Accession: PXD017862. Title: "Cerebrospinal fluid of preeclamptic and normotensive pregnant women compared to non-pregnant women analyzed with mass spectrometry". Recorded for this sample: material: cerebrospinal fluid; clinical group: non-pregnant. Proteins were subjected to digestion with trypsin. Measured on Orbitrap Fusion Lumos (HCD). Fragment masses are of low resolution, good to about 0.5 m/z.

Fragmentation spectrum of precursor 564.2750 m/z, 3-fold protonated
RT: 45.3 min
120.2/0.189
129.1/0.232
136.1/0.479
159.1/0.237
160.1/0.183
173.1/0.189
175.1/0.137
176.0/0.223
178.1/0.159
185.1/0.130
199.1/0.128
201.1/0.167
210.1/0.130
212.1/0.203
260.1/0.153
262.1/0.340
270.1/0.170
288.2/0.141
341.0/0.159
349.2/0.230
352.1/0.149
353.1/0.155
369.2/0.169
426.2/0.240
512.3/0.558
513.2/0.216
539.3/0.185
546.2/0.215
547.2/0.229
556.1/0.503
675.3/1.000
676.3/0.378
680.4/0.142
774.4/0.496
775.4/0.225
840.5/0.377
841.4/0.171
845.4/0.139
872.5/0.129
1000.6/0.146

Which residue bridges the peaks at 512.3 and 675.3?
That is a gap of 163.0, so it matches tyrosine (Y) (residue mass 163.1).

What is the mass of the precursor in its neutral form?
Result 1689.803 Da; calc: (m/z − 1.00728) × 3.

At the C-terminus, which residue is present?
Arginine [R].

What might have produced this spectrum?
LSSVTAADTAVYYCAR
Probability: 99%

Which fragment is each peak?
- imm Y, 136.1
- a2, 173.1
- y1, 175.1
- b2, 201.1
- a3, 260.1
- b3-H2O, 270.1
- b3, 288.2
- y3, 349.2
- b4-H2O, 369.2
- y4, 512.3
- y4 M+1, 513.2
- y5, 675.3
- y5 M+1, 676.3
- y6, 774.4
- y6 M+1, 775.4
- y7, 845.4

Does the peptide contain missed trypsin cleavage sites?
No, none.

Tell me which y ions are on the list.
y1, y3, y4, y5, y6 and y7.

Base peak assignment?
For m/z 675.3, the assignment is y5: the last 5 residues (YYCAR), charge 1+.